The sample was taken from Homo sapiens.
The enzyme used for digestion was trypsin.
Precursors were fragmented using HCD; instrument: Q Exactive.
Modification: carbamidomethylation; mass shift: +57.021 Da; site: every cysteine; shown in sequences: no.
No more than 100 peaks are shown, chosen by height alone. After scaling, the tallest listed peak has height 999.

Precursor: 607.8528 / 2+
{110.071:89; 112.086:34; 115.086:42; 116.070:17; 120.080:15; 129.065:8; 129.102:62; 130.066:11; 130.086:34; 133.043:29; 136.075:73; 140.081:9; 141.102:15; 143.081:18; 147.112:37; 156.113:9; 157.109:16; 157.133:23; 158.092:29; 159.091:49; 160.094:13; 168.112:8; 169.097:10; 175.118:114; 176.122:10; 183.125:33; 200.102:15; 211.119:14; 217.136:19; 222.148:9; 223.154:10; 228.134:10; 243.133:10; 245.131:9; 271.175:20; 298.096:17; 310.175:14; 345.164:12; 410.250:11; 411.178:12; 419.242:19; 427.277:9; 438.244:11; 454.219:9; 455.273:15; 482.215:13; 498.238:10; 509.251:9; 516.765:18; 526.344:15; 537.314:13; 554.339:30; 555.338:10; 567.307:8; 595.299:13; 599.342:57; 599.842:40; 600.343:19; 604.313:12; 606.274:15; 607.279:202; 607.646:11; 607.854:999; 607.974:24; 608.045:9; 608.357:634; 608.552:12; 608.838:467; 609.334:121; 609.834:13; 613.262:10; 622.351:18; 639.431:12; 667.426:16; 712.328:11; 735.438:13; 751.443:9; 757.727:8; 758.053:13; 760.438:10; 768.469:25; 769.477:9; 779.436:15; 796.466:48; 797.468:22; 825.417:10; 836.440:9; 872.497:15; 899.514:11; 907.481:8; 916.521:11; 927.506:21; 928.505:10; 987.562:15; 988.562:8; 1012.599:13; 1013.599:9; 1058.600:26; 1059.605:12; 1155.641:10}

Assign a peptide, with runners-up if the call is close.
RAAGVVLEMIR (0.99)

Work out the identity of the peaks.
  112.086 imm. R-NH3
  157.109 y1-H2O+
  158.092 y1-NH3+
  175.118 y1+
  176.122 y1+ M+1
  200.102 AAG internal
  211.119 b2-NH3+
  228.134 AGV internal
  271.175 y2-NH3+
  419.242 y3+
  427.277 a5+
  438.244 b5-NH3+
  455.273 b5+
  526.344 a6+
  537.314 b6-NH3+
  554.339 b6+
  555.338 b6+ M+1
  599.342 p-NH3++
  599.842 p-NH3++ M+1
  600.343 p-NH3++ M+2
  607.854 p++
  608.357 p++ M+1
  639.431 a7+
  667.426 b7+
  760.438 y6+
  768.469 a8+
  769.477 a8+ M+1
  779.436 b8-NH3+
  796.466 b8+
  797.468 b8+ M+1
  899.514 a9+
  916.521 y8+
  927.506 b9+
  928.505 b9+ M+1
  987.562 y9+
  988.562 y9+ M+1
  1058.600 y10+
  1059.605 y10+ M+1

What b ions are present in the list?
b5, b6, b7, b8 and b9.